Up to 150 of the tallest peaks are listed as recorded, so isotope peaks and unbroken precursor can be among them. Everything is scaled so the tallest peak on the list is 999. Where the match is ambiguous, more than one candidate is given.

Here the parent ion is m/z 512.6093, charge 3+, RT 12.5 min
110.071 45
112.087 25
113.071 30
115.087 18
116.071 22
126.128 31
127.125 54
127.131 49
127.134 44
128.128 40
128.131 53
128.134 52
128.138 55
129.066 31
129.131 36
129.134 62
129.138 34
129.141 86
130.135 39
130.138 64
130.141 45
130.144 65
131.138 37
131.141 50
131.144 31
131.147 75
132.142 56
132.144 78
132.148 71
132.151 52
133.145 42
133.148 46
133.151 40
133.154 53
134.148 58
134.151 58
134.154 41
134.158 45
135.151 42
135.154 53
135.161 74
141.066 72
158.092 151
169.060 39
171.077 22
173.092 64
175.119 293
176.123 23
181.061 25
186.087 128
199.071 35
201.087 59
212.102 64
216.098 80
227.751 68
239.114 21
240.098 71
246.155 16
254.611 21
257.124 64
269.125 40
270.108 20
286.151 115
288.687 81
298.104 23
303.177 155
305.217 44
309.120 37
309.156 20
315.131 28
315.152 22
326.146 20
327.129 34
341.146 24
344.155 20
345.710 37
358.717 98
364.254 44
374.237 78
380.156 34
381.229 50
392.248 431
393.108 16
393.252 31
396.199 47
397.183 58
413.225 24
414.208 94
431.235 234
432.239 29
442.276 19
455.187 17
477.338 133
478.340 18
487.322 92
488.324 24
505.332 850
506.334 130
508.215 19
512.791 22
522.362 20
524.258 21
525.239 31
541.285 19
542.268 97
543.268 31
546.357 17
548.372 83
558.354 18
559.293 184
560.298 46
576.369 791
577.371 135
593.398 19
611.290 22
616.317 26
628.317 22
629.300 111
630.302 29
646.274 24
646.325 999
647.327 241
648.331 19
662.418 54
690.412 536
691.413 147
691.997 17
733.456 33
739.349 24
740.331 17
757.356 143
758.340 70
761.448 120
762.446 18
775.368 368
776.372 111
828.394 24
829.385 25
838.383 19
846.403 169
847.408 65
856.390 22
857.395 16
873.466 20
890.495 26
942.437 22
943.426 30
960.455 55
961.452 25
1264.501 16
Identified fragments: 112.09 -> immonium R-17, 126.13 -> tag reporter, 127.13 -> tag reporter, 127.13 -> tag reporter, 127.13 -> tag reporter, 128.13 -> tag reporter, 128.13 -> tag reporter, 128.13 -> tag reporter, 128.14 -> tag reporter, 129.13 -> tag reporter, 129.13 -> tag reporter, 129.14 -> tag reporter, 129.14 -> tag reporter, 130.14 -> tag reporter, 130.14 -> tag reporter, 130.14 -> tag reporter, 130.14 -> tag reporter, 131.14 -> tag reporter, 131.14 -> tag reporter, 131.14 -> tag reporter, 131.15 -> tag reporter, 132.14 -> tag reporter, 132.14 -> tag reporter, 132.15 -> tag reporter, 132.15 -> tag reporter, 133.15 -> tag reporter, 133.15 -> tag reporter, 133.15 -> tag reporter, 133.15 -> tag reporter, 134.15 -> tag reporter, 134.15 -> tag reporter, 134.15 -> tag reporter, 134.16 -> tag reporter, 135.15 -> tag reporter, 135.15 -> tag reporter, 135.16 -> tag reporter, 158.09 -> y1-17, 173.09 -> internal AE-28, 175.12 -> y1, 176.12 -> y1 13C, 186.09 -> internal AN, 201.09 -> internal AE, 216.10 -> internal SQ, 257.12 -> internal QQ, 286.15 -> y2-17, 303.18 -> y2, 305.22 -> cleaved tag, 315.13 -> internal NAE, 315.15 -> y5-17^2, 326.15 -> internal SQQ-18, 344.16 -> internal SQQ, 364.25 -> a1, 392.25 -> b1, 393.25 -> b1 13C, 413.23 -> y3-18, 414.21 -> y3-17, 431.24 -> y3, 432.24 -> y3 13C, 477.34 -> a2, 478.34 -> a2 13C, 487.32 -> b2-18, 488.32 -> b2-18 13C, 505.33 -> b2, 506.33 -> b2 13C, 541.29 -> y4-18, 542.27 -> y4-17, 543.27 -> y4-17 13C, 548.37 -> a3, 558.35 -> b3-18, 559.29 -> y4, 560.30 -> y4 13C, 576.37 -> b3, 577.37 -> b3 13C, 628.32 -> y5-18, 629.30 -> y5-17, 630.30 -> y5-17 13C, 646.33 -> y5, 647.33 -> y5 13C, 648.33 -> y5 13C2, 662.42 -> a4, 690.41 -> b4, 691.41 -> b4 13C, 733.46 -> a5, 757.36 -> y6-18, 758.34 -> y6-17, 761.45 -> b5, 762.45 -> b5 13C, 775.37 -> y6, 776.37 -> y6 13C, 828.39 -> y7-18, 829.39 -> y7-17, 846.40 -> y7, 847.41 -> y7 13C, 873.47 -> b6-17, 890.50 -> b6, 942.44 -> y8-18, 943.43 -> y8-17, 960.46 -> y8, 961.45 -> y8 13C
Leading candidate: (tmtpro)-SLANAESQQQR, almost certain
Chemical formula: C56[13C]7H107N19[15N]2O23
Calculated mass: 1534.8024 Da
Error: +2.4 ppm
Bond coverage: 10 of 10
Protein: GPN-loop GTPase 1 (GPN1, Q9HCN4)
Precursor neutral mass: 1534.806 Da
Residues whose order the peaks leave open: none

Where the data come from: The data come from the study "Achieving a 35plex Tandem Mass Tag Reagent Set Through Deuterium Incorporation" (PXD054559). The sample material stems from Homo sapiens. Conditions of this sample: material: cells. Proteins were cut into peptides with trypsin. Ion dissociation was performed by HCD.